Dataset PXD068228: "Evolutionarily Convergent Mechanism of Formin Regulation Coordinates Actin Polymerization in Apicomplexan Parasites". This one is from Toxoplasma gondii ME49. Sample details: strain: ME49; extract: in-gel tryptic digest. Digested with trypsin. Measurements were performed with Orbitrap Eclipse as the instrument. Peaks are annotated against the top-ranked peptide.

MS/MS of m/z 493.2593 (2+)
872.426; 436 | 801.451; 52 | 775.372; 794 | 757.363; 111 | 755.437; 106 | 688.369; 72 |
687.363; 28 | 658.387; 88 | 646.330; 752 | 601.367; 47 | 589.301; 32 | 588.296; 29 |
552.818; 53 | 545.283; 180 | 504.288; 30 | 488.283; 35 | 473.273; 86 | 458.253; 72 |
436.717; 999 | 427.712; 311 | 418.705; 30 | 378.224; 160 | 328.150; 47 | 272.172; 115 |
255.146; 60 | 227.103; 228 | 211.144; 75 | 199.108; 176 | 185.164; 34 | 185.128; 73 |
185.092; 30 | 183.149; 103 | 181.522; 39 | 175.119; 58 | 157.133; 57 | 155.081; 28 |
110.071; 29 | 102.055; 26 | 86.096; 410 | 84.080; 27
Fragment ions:
175.119	y1 +R
272.172	y2 +P
458.253	y3 +W
545.283	y4 +S
646.330	y5 +T
775.372	y6 +E
872.426	y7 +P
436.717	y7 2+
211.144	b2 +LP
255.146	y2-NH3
757.363	y6-H2O
427.712	y7-H2O 2+
183.149	a2
199.108	internal PE-CO
227.103	internal PE
86.096	L/I immonium
102.055	E immonium
Match: LPETSWPR (prob. 99%)
Modifications: none
Theoretical neutral mass: 984.5029 Da
Bonds covered: 7 of 7
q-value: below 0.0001
Residues the ladder does not order: none
Probable second peptide in the scan: ETPGLEALR [z=2] - b3 328.150, y4 488.283, y5 601.367, y6 658.387, y7 755.437